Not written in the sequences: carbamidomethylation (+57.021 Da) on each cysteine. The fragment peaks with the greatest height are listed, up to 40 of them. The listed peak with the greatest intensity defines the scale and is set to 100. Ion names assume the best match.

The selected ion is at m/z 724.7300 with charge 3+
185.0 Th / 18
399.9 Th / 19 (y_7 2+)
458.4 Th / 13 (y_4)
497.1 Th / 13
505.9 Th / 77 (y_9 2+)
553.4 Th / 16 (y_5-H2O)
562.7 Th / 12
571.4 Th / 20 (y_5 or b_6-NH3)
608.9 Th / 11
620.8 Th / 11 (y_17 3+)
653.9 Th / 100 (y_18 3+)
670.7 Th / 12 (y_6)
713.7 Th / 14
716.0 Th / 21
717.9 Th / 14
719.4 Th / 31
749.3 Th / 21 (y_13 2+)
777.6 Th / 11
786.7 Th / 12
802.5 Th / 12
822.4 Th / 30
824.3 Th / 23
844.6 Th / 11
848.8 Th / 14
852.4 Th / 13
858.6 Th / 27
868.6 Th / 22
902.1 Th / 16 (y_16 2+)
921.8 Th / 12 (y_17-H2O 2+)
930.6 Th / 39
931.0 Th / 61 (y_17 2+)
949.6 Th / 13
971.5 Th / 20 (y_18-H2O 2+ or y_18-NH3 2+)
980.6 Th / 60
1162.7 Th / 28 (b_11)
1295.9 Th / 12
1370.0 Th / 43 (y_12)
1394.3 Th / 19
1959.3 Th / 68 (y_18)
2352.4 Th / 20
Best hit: NVVGSMSKPFDPDKVIAVIR, probability 0.99
Mods: none | Formula: C97H162N26O28S | Precursor mass error: -4.2 ppm | Intensity explained: 53% | Cleavages seen: 9 of 19 | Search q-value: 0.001 | Measured neutral mass: 2171.168 Da | Order taken from the database: N1-V2, S5-S7, P9-D11, P12-D13, V15-I16, A17-R20

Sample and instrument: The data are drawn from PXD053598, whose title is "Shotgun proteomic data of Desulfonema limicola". The sample was taken from Desulfonema limicola str. Jadebusen. The sample: strain: Jadebusen; material: cells; extract: whole-cell urea/thiourea lysate, tryptic in-solution digest (shotgun). Digestion protease: trypsin. The measurements were made on Bruker Daltonics amaZon series. Fragment m/z values are accurate only to about 0.5.